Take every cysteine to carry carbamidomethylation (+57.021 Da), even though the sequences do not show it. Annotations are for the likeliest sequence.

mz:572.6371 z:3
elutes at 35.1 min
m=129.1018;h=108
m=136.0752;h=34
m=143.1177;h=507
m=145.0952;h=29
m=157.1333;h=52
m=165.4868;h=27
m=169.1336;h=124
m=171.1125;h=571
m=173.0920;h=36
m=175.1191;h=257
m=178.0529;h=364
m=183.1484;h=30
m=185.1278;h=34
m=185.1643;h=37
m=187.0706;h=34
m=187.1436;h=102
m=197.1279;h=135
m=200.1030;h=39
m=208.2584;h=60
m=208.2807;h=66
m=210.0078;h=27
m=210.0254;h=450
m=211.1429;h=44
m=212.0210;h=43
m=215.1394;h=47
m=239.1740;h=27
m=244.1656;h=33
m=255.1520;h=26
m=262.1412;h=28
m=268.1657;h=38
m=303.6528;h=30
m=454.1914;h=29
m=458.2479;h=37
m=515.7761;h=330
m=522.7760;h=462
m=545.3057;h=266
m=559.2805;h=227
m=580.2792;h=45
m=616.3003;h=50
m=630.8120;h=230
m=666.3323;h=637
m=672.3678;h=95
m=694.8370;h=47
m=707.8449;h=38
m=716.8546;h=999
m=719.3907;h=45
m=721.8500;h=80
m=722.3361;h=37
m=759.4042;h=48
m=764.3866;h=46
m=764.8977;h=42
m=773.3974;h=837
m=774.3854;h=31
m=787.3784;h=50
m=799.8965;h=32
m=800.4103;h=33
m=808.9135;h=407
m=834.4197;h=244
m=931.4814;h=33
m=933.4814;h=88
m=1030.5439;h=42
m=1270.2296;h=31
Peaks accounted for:
716.8546 y13 2+
773.3974 y14 2+
666.3323 y12 2+
171.1125 b2
143.1177 a2
522.7760 y9 2+
808.9135 y15 2+
545.3057 y5
175.1191 y1
630.8120 y11 2+
197.1279 int LT-H2O
187.1436 int LT-CO
157.1333 int AL-CO
759.4042 y7
215.1394 int LT
764.3866 y14-H2O 2+
707.8449 y13-H2O 2+
458.2479 y8 2+
173.0920 int TA
185.1278 int AL
187.0706 int DA
800.4103 y15-NH3 2+
Best candidate: VALTATDERVDAAVER (prob. 99%)
Theoretical neutral mass: 1714.8850 Da
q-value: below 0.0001
From protein: N-succinyldiaminopimelate aminotransferase (RAM_05225, A0A9R0NRY2)
Organism: Amycolatopsis mediterranei
Observed mass: 1714.889 Da
Stretches of unproven order: T6-D7, V10-D11, A12-E15

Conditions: Species of origin: Amycolatopsis mediterranei S699. Sample conditions: material: cells. Digestion protease: trypsin. Acquired on Q Exactive.